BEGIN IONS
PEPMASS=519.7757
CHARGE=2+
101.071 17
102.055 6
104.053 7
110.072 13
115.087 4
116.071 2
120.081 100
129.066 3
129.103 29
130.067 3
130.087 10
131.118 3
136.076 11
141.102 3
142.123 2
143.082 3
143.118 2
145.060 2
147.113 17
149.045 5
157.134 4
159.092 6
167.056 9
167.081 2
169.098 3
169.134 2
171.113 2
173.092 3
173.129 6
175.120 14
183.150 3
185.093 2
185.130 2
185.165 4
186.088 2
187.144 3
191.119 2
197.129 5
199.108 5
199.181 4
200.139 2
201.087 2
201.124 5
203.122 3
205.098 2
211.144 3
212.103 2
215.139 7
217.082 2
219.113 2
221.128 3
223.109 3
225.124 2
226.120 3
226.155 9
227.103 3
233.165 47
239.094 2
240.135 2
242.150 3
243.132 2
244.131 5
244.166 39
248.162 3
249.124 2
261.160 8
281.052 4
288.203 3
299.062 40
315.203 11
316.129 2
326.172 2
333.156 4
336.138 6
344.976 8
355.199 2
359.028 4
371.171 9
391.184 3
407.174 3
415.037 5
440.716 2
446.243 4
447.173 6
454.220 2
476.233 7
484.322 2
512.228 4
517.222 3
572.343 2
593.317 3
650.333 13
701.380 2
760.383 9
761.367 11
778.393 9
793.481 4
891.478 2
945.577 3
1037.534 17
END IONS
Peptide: FLQGFMAPK [0.99]
Elemental formula: C50H75N11O11S; Theoretical neutral mass: 1037.5368 Da; Intensity explained: 52%; Bond coverage: 7 of 8; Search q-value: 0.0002; Protein: Tyrosine-protein kinase BAZ1B (BAZ1B, Q9UIG0); Organism: Homo sapiens
Peak assignments:
147.113,y1
244.166,y2
315.203,y3
650.333,y6
778.393,y7
891.478,y8
261.160,b2
446.243,b4
129.103,y1-H2O
130.087,y1-NH3
226.155,y2-H2O
761.367,y7-NH3
233.165,a2
141.102,AP-CO internal
169.098,AP internal
186.088,QG internal
205.098,GF internal
242.150,LQ internal
333.156,QGF internal
336.138,GFM internal
407.174,GFMA internal
101.071,Imm-Q
104.053,Imm-M
120.081,Imm-F

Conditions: Taxonomy: Homo sapiens. Experimental condition: strain: HCT116 RAD21-mAID-mClover OsTIR1; material: chromatin-bound protein immunoprecipitate. Protein digestion was performed with trypsin. These spectra were measured on Q Exactive. Multiply charged fragments may be listed at their singly charged m/z, since the data were charge-deconvoluted.